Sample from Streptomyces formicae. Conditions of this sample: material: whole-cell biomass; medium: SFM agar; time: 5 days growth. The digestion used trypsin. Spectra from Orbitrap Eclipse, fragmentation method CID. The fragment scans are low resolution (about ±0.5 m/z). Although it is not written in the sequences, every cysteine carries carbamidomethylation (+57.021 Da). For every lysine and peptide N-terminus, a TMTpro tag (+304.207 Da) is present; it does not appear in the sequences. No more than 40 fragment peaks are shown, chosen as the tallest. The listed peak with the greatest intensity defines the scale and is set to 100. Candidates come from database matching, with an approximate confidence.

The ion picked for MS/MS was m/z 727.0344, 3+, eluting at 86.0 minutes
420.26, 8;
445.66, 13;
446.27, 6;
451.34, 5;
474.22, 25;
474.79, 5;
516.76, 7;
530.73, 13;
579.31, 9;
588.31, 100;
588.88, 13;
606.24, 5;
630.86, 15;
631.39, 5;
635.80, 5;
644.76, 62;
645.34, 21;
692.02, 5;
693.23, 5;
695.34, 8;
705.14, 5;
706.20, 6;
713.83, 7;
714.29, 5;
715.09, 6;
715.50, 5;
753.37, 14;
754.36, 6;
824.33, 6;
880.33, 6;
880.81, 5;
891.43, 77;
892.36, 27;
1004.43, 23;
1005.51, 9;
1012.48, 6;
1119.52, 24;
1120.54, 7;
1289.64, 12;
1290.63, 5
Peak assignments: {"b8++": 588.31, "y7": 891.43, "b9++": 644.76, "y7 isotope": 892.36, "b6++": 474.22, "y9": 1119.52, "y8": 1004.43, "b4": 753.37, "b5++": 445.66, "b7++": 530.73, "y11": 1289.64, "b8-H2O++": 579.31, "y8 isotope": 1005.51, "b1": 420.26, "y5": 695.34, "y12++": 713.83, "y9 isotope": 1120.54, "b12++": 824.33, "y15++": 880.33, "b4 isotope": 754.36, "y11 isotope": 1290.63, "b9-H2O++": 635.80}
Suggested sequence: DFADHGLDLPVYWGNR (99%)
Calculated monoisotopic mass: 2178.0819 Da; Matched intensity: 78%; Bonds covered: 9 of 15; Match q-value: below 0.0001; Protein: Coproporphyrin III ferrochelatase (cpfC, A0A291QHL4); Location: 75-90; Observed mass: 2178.081 Da; Order not shown by the fragments: F2-D4, P10-V11, W13-R16